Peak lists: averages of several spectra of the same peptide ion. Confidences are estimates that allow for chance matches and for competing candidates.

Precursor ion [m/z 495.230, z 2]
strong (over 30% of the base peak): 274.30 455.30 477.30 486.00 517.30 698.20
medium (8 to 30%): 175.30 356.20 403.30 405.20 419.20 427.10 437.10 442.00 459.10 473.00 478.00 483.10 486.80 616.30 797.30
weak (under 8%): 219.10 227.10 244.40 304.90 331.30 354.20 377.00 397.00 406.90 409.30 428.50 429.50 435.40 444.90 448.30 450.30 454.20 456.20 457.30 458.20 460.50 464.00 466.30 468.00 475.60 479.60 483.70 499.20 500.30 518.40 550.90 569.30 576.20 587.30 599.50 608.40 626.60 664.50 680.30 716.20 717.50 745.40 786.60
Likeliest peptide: EDEVNEVR, 99%
Elemental formula: C39H64N12O18
Theoretical neutral mass: 988.4462 Da
Share of listed intensity explained: 61%
Protein match: Uncharacterized membrane protein C6F6.13c (SPAC607.08c, Q9US10)
Organism: Schizosaccharomyces pombe
Peak assignments:
| m/z | ion |
|---|---|
| 175.30 | y1 |
| 274.30 | y2 |
| 403.30 | y3 |
| 517.30 | y4 |
| 616.30 | y5 |
| 745.40 | y6 |
| 473.00 | b4 |
| 587.30 | b5 |
| 716.20 | b6 |
| 500.30 | y4-17 |
| 227.10 | b2-18 |
| 356.20 | b3-18 |
| 455.30 | b4-18 |
| 569.30 | b5-18 |
| 698.20 | b6-18 |
| 797.30 | b7-18 |
| 486.00 | p-18^2+ |
| 456.20 | b4-18 isotope |
| 518.40 | y4 isotope |

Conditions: Material from Schizosaccharomyces pombe was analysed. Spectra were acquired by CID fragmentation. The fragment scans are low resolution (about ±0.5 m/z).